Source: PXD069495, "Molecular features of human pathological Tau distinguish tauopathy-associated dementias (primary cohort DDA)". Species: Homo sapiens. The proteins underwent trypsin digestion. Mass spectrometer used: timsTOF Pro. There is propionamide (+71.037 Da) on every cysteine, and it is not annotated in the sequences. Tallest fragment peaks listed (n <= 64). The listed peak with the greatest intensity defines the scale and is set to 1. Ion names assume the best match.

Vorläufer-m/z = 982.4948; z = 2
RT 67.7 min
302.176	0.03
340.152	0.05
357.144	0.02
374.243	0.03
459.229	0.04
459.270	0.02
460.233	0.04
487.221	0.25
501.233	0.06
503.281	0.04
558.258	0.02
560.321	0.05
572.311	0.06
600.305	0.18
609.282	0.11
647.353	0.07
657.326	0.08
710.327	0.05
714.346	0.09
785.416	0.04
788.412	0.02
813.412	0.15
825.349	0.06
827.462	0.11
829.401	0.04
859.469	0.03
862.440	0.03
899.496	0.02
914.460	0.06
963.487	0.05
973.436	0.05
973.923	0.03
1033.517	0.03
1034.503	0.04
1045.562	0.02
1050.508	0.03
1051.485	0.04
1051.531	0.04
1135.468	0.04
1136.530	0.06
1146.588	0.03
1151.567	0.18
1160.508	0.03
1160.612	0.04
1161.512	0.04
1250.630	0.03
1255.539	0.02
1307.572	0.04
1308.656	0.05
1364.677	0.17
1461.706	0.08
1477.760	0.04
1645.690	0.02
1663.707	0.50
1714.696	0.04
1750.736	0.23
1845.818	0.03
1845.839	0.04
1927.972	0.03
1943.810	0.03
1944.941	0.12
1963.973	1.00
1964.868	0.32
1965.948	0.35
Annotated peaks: 459.270: y4; 501.233: b5; 558.258: b6; 859.469: y8; 1033.517: y9; 1146.588: y10; 1963.973: p
Suggested sequence: GVESQGM[Oxidation]LLCASIEGINR
Match confidence: fairly high, 90%
Modifications: oxidation on M7
Elemental formula: C80H138N24O29S2
Share of listed intensity explained: 21%
Bonds covered: 6 of 17
From protein: Tyrosine--tRNA ligase, cytoplasmic (YARS1, P54577)
Protein positions: 433-450
Measured neutral mass: 1962.975 Da